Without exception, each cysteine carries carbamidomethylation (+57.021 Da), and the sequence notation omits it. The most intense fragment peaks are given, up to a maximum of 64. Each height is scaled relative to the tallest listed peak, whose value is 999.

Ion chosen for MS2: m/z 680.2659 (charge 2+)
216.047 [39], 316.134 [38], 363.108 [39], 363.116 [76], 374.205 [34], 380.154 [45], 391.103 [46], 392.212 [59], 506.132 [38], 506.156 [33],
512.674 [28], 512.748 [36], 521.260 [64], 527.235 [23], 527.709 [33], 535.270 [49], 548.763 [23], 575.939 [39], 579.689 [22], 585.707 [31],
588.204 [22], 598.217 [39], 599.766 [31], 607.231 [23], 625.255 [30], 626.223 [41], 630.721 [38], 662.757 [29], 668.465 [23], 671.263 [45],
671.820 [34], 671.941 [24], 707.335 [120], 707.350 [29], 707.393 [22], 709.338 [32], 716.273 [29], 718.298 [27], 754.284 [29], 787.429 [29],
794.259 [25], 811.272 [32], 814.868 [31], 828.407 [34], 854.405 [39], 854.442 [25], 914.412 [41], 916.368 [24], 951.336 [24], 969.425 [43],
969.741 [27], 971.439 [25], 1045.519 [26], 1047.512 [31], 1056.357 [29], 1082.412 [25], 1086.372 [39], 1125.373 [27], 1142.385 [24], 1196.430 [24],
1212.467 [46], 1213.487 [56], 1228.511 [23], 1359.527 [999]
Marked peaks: 392.212 (y4); 521.260 (y5 +E); 707.335 (y6 +W); 854.405 (y7 +F); 969.425 (y8 +D); 1212.467 (y9 +Y(ph)); 391.103 (b2 +FY(ph)); 506.132 (b3 +D); 1142.385 (b8); 374.205 (y4-H2O); 598.217 (y9-NH3(2+)); 363.108 (a2); 671.263 (precursor-H2O(2+)); 1359.527 (precursor)
Leading candidate: FY(ph)DFWESSAK
Est. probability: 99%
Not ruled out: n/a
PTMs: phosphorylation on Y2 | Elemental formula: C62H79N12O21P | Precursor mass error: -3.5 ppm | Matched intensity: 51% | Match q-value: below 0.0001 | Taxon: Homo sapiens | Precursor neutral mass: 1358.517 Da

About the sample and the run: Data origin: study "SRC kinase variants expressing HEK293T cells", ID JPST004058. The biological material was derived from Homo sapiens. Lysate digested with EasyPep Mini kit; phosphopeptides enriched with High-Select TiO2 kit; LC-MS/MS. Experimental condition: strain: HEK293T; material: cell lysate; extract: TiO2 phosphopeptide enrichment. The digesting enzyme was trypsin.